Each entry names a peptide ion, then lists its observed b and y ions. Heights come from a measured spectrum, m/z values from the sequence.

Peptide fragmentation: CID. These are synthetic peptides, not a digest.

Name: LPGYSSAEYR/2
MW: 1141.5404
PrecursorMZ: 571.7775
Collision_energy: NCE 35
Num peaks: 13
211.144 2 b2
338.182 17 y2
431.229 4 b4
467.225 2 y3
515.235 100 y9^2+
518.261 2 b5
538.262 3 y4
625.294 7 y5
712.326 21 y6
805.373 9 b8
875.389 5 y7
932.411 20 y8
1029.464 4 y9

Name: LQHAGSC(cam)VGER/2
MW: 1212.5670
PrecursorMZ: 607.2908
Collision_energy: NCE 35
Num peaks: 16
242.150 3 b2
361.183 6 y3
379.209 10 b3
450.246 9 b4
460.251 1 y4
486.719 100 y9^2+
507.267 3 b5
550.749 2 y10^2+
594.299 2 b6
620.282 3 y5
707.314 3 y6
764.336 27 y7
835.373 25 y8
853.398 3 b8
972.432 21 y9
1039.463 2 b10

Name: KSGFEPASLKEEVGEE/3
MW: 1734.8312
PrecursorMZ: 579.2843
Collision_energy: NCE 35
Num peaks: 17
334.124 12 y3
359.182 1 b7^2+
433.193 10 y4
459.240 3 b9^2+
510.248 4 y9^2+
523.287 9 b10^2+
549.267 7 b5
562.235 3 y5
652.330 24 b12^2+
691.278 4 y6
701.864 64 b13^2+
717.357 4 b7
730.375 13 b14^2+
794.896 100 b15^2+
804.389 3 b8
819.373 4 y7
917.473 3 b9

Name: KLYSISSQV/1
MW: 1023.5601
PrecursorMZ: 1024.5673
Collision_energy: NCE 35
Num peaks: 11
405.250 7 b3
420.209 2 y4
492.282 10 b4
533.293 2 y5
605.366 45 b5
620.325 5 y6
692.398 19 b6
779.430 35 b7
783.388 8 y7
896.472 5 y8
907.488 100 b8

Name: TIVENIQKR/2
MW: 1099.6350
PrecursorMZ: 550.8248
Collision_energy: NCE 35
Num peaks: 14
175.119 4 y1
215.139 16 b2
303.214 4 y2
314.207 4 b3
329.703 4 y5^2+
394.225 6 y6^2+
431.272 10 y3
443.759 100 y7^2+
500.301 8 y8^2+
544.357 7 y4
658.399 21 y5
670.377 2 b6
787.442 29 y6
886.510 37 y7

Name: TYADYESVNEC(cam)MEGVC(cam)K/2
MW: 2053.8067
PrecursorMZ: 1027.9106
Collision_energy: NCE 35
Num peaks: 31
307.143 6 y2
336.155 1 b3
406.212 3 y3
451.182 6 b4
463.233 17 y4
592.276 10 y5
614.246 5 b5
723.316 12 y6
743.288 14 b6
802.823 3 y13^2+
830.320 5 b7
860.337 2 y14^2+
883.347 33 y7
895.855 12 y15^2+
929.389 13 b8
1012.390 19 y8
1043.432 2 b9
1126.433 100 y9
1172.474 12 b10
1225.501 22 y10
1312.533 77 y11
1332.505 3 b11
1441.576 30 y12
1463.545 4 b12
1592.588 10 b13
1604.639 10 y13
1649.609 2 b14
1719.666 6 y14
1748.678 11 b15
1790.703 4 y15
1908.708 3 b16

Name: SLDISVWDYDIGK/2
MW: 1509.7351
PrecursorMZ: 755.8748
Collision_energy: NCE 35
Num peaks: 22
316.150 16 b3
317.218 4 y3
429.234 10 b4
432.245 7 y4
498.245 4 y8^2+
516.266 7 b5
595.309 8 y5
598.303 4 y10^2+
615.335 15 b6
655.817 4 y11^2+
710.336 23 y6
801.414 6 b7
896.415 100 y7
916.441 4 b8
995.483 28 y8
1079.504 5 b9
1082.515 68 y9
1194.531 6 b10
1195.599 10 y10
1307.615 11 b11
1310.626 14 y11
1364.637 4 b12

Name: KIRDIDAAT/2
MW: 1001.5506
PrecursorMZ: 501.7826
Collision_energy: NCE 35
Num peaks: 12
371.216 6 b6^2+
398.287 5 b3
406.735 19 b7^2+
442.253 100 b8^2+
490.251 7 y5
513.314 5 b4
626.398 3 b5
741.425 8 b6
761.379 2 y7
812.462 7 b7
874.463 4 y8
883.500 8 b8

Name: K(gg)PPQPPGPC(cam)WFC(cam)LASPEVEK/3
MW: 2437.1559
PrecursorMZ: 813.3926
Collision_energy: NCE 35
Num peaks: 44
276.155 3 y2
283.158 2 b4^2+
340.198 8 b2
344.679 1 y6^2+
375.224 4 y3
380.211 1 b6^2+
408.722 1 b7^2+
437.251 7 b3
457.248 3 b8^2+
504.266 3 y4
516.755 6 y9^2+
537.263 7 b9^2+
565.309 51 b4
590.289 3 y10^2+
601.319 35 y5
630.303 13 b10^2+
662.362 6 b5
683.329 6 y11^2+
688.351 63 y6
703.837 37 b11^2+
759.415 58 b6
763.344 7 y12^2+
783.853 27 b12^2+
816.436 1 b7
840.395 39 b13^2+
872.472 31 y8
875.913 39 b14^2+
888.908 13 y15^2+
913.489 2 b8
919.429 17 b15^2+
937.434 100 y16^2+
967.956 3 b16^2+
1001.464 3 y17^2+
1032.503 43 y9
1049.990 10 y18^2+
1073.520 7 b9
1082.011 8 b18^2+
1098.516 7 y19^2+
1146.532 10 b19^2+
1179.571 17 y10
1259.599 4 b10
1365.651 6 y11
1406.667 3 b11
1525.681 1 y12

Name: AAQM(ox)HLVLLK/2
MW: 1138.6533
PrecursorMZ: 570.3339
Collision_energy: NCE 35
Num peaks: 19
260.197 33 y2
271.140 12 b3
373.281 75 y3
418.175 12 b4
435.267 8 y7^2+
440.739 12 b8^2+
472.349 54 y4
497.281 8 b9^2+
499.297 50 y8^2+
534.815 54 y9^2+
555.234 12 b5
585.433 33 y5
668.318 38 b6
722.492 62 y6
767.387 88 b7
869.528 46 y7
880.471 83 b8
993.555 100 b9
997.586 8 y8

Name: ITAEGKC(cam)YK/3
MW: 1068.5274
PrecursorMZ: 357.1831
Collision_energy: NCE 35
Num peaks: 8
215.139 11 b2
328.165 16 y5^2+
392.687 2 y6^2+
415.219 2 b4
428.205 78 y7^2+
462.218 1 b8^2+
470.207 8 y3
478.729 100 y8^2+